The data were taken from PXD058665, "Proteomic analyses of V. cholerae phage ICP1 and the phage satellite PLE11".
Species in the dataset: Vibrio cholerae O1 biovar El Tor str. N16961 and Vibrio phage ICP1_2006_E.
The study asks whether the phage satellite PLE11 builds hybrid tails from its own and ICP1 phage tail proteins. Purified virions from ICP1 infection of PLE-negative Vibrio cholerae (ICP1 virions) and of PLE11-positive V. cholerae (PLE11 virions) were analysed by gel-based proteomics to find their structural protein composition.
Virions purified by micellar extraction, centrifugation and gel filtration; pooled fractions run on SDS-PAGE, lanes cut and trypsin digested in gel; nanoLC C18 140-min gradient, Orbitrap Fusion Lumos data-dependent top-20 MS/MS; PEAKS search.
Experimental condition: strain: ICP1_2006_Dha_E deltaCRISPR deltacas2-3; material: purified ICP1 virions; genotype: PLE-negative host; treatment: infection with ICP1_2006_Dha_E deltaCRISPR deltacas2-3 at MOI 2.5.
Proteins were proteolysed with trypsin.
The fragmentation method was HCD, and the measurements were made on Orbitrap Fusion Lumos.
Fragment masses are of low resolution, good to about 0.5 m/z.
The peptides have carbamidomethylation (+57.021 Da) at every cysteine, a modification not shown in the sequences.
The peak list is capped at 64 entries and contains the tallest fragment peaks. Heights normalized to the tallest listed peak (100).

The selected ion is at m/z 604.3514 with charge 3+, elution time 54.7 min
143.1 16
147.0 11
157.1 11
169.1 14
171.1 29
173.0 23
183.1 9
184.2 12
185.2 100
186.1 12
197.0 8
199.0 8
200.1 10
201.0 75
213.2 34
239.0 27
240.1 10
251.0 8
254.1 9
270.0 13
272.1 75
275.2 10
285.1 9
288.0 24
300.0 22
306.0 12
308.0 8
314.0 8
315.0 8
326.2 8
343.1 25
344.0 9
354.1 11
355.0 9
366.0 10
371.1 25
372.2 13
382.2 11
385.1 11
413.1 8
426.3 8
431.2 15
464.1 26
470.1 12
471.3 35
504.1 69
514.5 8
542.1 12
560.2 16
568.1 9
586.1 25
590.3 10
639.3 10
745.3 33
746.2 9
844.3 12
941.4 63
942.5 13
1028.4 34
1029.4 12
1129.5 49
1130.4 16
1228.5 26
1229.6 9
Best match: VIAEAVVTSPVGQEGVKK (confidence 99%)
PTMs: none
Elemental formula: C80H139N21O26
Calculated mass: 1810.0200 Da
Error: +6.8 ppm
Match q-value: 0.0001
Source protein: Uncharacterized protein ORF79 (ORF79, F1D1A1)
Precursor neutral mass: 1810.032 Da
Residues whose order the peaks leave open: V1-I2, A3-E4, A5-V6, G12-Q13, G15-V16
Ions assigned:
y1 +K	147.0
y2 +K	275.2
y4 +GV	431.2
y5 +E	560.2
y7 +GQ	745.3
y8 +V	844.3
y9 +P	941.4
y9^2+	471.3
y10 +S	1028.4
y10^2+	514.5
y11 +T	1129.5
y12 +V	1228.5
b2 +VI	213.2
b4 +AE	413.1
a2	185.2
a4	385.1
y7 isotope	746.2
y9 isotope	942.5
y10 isotope	1029.4
y11 isotope	1130.4
y12 isotope	1229.6